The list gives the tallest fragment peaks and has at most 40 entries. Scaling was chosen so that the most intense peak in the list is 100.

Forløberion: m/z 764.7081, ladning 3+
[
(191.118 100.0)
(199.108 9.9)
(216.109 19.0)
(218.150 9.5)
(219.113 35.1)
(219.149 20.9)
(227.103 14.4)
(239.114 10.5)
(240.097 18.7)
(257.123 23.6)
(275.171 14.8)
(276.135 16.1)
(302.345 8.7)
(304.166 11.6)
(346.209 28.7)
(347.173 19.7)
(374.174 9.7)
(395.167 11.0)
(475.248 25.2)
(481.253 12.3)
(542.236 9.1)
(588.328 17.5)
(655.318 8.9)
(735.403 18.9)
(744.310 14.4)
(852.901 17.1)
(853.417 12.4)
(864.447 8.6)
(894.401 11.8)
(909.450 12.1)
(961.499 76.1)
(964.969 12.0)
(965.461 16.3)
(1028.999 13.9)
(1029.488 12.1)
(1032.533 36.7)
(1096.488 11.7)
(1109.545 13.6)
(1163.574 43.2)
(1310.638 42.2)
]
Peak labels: 218.150 (y2), 275.171 (y3), 346.209 (y4), 475.248 (y5), 588.328 (y6), 735.403 (y7), 864.447 (y8), 961.499 (y9), 481.253 (y9²⁺), 1032.533 (y10), 1163.574 (y11), 1310.638 (y12), 219.113 (b2), 347.173 (b3), 852.901 (b15²⁺), 909.450 (b16²⁺), 1029.488 (b19-NH3²⁺), 191.118 (a2), 199.108 (internal PE-CO), 227.103 (internal PE), 257.123 (internal QQ), 276.135 (internal FQ), 374.174 (internal PEF), 395.167 (internal GEAH)
Proposed peptide: AFQQLGEAHFMAPEFIEAGAK
How sure: secure, 99%
Formula: C105H154N26O30S
Mass error: -0.9 ppm
Explained intensity: 74%
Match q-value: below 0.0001

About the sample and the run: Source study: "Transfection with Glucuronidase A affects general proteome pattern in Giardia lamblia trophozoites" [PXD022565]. Material from Giardia duodenalis assemblage B was analysed. The sample: strain: WBC6; material: trophozoites; genotype: wild type (untransfected); medium: modified TYI-S-33. Peptides were generated by digestion with trypsin. Acquisition details: instrument Q Exactive HF, fragmentation HCD.